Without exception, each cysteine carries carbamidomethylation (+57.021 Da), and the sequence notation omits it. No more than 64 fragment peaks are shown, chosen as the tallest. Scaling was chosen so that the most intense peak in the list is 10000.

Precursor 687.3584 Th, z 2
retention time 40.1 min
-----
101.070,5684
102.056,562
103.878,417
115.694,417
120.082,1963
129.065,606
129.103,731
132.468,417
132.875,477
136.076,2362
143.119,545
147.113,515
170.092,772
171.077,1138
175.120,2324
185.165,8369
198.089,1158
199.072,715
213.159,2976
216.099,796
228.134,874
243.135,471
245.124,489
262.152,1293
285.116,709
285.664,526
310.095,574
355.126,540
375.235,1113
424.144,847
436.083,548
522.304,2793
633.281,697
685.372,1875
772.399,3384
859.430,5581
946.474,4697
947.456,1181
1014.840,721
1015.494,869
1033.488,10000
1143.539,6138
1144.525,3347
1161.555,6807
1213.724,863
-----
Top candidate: LVQSSSSYFLSR
Certainty: 0.99
Other candidates: none
Modified residues: none | Formula: C61H96N16O20 | Calculated monoisotopic mass: 1372.6987 Da | Intensity explained: 83% | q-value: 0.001 | Observed mass: 1372.702 Da
Annotation:
mz,ion
101.070,immonium Q
120.082,immonium F
136.076,immonium Y
175.120,y1
185.165,a2
198.089,int. QS-H2O
213.159,b2
216.099,int. QS
228.134,int. VQ
245.124,y2-NH3
262.152,y2
375.235,y3
522.304,y4
685.372,y5
772.399,y6
859.430,y7
946.474,y8
1015.494,y9-H2O
1033.488,y9
1143.539,y10-H2O
1144.525,y10-NH3
1161.555,y10

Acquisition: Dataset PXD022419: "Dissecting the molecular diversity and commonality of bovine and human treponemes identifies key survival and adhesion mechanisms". Recorded for this sample: organism: Treponema pedis; material: cell pellet. Enzymatic digestion was performed using trypsin. The instrument used was Q Exactive.